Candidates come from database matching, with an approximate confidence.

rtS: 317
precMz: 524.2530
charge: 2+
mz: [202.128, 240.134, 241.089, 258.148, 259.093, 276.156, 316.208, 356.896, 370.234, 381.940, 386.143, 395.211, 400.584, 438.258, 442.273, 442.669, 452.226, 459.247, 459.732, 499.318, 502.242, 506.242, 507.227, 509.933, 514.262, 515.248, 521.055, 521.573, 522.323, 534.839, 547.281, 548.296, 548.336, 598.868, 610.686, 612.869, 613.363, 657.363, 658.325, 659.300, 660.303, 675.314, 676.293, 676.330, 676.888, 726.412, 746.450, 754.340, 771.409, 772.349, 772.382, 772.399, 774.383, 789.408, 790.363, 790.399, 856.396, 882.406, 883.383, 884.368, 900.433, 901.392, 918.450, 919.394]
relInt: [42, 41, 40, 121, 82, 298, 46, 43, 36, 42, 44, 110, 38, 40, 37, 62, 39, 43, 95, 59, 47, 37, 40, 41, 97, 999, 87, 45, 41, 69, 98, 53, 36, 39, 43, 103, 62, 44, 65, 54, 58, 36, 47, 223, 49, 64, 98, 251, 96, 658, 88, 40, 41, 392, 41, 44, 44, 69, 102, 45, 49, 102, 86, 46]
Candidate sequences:
1. EELERDEK (0.99)
Elemental formula: C42H70N12O19
Calculated monoisotopic mass: 1046.4880 Da
Mass error: +3.3 ppm
Explained intensity: 66%
Bond coverage: 6 of 7
From protein: Pyruvate dehydrogenase E1 component subunit beta, mitochondrial (Pdhb, Q9D051)
Protein's organism: Mus musculus
Peaks accounted for: parent-H2O²⁺ 515.25 | b6 772.35 | y6 789.41 | y2 276.16 | b6-H2O 754.34 | y5 676.33 | y2-H2O 258.15 | y6²⁺ 395.21 | b7 901.39 | b7-H2O 883.38 | y4 547.28 | internal-LERD 514.26 | y6-H2O 771.41 | y7²⁺ 459.73 | y6-NH3 772.38 | y7 918.45 | b2 259.09 | y5-H2O 658.33 | y5-NH3 659.30 | y7-H2O 900.43 | b7-NH3 884.37

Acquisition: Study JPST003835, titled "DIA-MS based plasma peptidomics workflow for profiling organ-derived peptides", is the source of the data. The sample was obtained from Mus musculus. Sample details: material: liver; extract: endogenous peptide extract. No protease was used to prepare these peptides. Mass spectrometer used: timsTOF HT.